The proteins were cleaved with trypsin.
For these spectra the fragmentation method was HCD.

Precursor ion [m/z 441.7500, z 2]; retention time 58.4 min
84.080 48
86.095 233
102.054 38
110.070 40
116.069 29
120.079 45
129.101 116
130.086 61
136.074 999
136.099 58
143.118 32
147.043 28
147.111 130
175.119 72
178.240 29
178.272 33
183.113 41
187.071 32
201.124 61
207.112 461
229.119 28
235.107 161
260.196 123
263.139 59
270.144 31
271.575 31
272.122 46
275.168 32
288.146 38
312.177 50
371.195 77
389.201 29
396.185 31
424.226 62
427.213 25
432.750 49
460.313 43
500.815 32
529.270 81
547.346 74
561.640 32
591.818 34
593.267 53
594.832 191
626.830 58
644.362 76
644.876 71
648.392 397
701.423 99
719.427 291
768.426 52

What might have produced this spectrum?
YATSTVLK (very high, 99%)

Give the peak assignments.
imm. K-NH3: 84.080
imm. L/I: 86.095
y1-H2O: 129.101
y1-NH3: 130.086
imm. Y: 136.074
y1: 147.111
int. TV-H2O: 183.113
int. TV: 201.124
a2: 207.112
b2: 235.107
y2: 260.196
int. TSTV: 389.201
prec-H2O++: 432.750
y4: 460.313
y5: 547.346
y6: 648.392
y7-H2O: 701.423
y7: 719.427